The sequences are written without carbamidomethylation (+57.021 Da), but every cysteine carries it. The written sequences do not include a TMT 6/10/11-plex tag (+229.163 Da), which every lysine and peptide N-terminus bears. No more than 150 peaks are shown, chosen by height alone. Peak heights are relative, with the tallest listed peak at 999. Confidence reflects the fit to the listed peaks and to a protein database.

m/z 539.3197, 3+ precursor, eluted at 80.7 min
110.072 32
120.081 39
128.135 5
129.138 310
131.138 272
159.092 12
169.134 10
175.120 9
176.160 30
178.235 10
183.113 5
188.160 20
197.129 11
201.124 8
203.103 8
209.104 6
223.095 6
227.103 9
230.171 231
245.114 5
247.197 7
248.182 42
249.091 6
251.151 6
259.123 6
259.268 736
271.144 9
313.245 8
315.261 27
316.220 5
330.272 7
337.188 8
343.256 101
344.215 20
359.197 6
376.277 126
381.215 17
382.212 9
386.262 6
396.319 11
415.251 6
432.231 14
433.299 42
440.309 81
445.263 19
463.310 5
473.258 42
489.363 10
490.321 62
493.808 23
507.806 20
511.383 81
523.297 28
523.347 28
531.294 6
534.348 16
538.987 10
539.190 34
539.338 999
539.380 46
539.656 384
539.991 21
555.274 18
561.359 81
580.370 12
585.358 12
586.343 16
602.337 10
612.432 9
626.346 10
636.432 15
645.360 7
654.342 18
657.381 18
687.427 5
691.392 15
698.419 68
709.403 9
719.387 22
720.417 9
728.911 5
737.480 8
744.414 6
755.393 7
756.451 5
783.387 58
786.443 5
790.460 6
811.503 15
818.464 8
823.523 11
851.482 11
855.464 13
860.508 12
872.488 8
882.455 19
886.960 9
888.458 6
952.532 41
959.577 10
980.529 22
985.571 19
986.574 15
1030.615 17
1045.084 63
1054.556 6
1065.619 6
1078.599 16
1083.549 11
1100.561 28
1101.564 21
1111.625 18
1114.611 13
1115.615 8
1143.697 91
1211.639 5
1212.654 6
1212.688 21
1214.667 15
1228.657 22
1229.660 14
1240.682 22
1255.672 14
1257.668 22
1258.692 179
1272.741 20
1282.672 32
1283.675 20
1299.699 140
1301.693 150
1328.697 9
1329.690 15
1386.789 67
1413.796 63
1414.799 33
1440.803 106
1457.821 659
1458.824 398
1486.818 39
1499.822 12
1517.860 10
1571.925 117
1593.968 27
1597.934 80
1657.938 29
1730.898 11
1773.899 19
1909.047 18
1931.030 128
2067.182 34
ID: unidentified
Measured neutral mass: 1614.937 Da

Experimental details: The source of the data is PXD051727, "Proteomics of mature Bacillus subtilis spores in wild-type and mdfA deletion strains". Species sampled: Bacillus subtilis PY79. Sample details: strain: PY79; material: mature spores; extract: high pH reversed-phase peptide fraction; fraction: 6. The proteins had been digested by trypsin. MS instrument: Orbitrap Fusion.